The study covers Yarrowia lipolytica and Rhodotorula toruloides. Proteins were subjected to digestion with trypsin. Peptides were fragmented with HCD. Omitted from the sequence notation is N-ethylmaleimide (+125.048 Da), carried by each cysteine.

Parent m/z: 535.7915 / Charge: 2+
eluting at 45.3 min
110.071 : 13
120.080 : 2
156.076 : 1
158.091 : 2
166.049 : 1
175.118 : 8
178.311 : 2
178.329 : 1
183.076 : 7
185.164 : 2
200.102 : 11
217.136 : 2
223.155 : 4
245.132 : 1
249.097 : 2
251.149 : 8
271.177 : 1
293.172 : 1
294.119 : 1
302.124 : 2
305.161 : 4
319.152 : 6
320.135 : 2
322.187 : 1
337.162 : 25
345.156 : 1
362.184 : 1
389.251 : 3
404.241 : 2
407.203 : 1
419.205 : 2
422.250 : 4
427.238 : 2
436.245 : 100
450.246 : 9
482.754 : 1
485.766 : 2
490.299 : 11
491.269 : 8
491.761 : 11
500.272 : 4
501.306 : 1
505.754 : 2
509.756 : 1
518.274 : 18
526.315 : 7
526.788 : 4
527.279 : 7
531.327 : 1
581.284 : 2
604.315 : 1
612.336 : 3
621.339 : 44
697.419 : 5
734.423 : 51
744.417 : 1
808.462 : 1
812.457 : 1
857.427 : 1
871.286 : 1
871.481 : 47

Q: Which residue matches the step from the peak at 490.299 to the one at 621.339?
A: The distance between the peaks is 131.040, which fits the residue mass of methionine (M), 131.040.

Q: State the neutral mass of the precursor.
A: That works out to 1069.568 Da: (m/z − 1.00728) × 2.

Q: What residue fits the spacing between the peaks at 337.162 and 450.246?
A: Measured gap 113.084 versus residue mass 113.084: a match to leucine or isoleucine (L/I).

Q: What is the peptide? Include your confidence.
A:
1) AQHLMTTLR - confident, 99%

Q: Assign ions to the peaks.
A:
- y1+, 175.118
- y3+, 389.251
- y4+, 490.299
- y5+, 621.339
- y6+, 734.423
- y7+, 871.481
- y7++, 436.245
- y8++, 500.272
- b2+, 200.102
- b3+, 337.162
- b4+, 450.246
- b5+, 581.284
- y1-NH3+, 158.091
- y2-NH3+, 271.177
- y5-NH3+, 604.315
- y7-H2O++, 427.238
- y8-H2O++, 491.269
- y8-NH3++, 491.761
- b2-NH3+, 183.076
- b3-H2O+, 319.152
- b3-NH3+, 320.135
- a4+, 422.250
- precursor-H2O++, 526.788
- precursor-NH3++, 527.279
- internal LM-CO, 217.136
- internal HL-CO, 223.155
- internal LM, 245.132
- internal HL, 251.149
- imm. H, 110.071